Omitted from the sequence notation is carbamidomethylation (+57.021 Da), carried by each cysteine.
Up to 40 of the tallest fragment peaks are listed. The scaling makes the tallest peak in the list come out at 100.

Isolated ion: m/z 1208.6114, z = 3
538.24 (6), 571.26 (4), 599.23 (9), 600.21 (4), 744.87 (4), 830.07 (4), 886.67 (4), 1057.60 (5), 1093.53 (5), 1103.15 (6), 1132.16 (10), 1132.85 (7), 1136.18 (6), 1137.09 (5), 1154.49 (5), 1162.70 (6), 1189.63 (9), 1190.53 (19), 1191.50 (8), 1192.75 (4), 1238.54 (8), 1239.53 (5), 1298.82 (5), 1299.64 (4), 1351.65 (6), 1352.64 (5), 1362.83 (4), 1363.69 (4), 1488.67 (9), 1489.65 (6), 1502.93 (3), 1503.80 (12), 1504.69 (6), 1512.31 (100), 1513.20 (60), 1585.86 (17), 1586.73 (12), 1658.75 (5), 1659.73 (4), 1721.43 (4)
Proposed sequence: LNSHFPSNESSVSSFTEIGIHLNAYFLETSK(+6)R(+6)
Estimated confidence: 60%
Precursor neutral mass: 3622.812 Da
Assigned peaks: b5 599.23, b21²⁺ 1136.18, y13-H2O 1585.86, b27-NH3²⁺ 1488.67, a5 571.26, b5 isotope 600.21

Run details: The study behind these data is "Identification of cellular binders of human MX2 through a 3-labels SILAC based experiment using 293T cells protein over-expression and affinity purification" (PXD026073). The sample was sourced from Homo sapiens. SILAC-labelled 293T cells transfected with tagged constructs; streptavidin affinity purification; pooled samples on SDS-PAGE, in-gel trypsin digestion; nanoLC C18 reversed phase, Orbitrap Velos Pro, data-dependent Top20 CID. The sample: strain: 293T; material: cell lysate; extract: streptavidin affinity purification. For digestion, trypsin was used. Run on LTQ Orbitrap Velos. Fragments were measured at unit resolution, so match them within 0.5 m/z.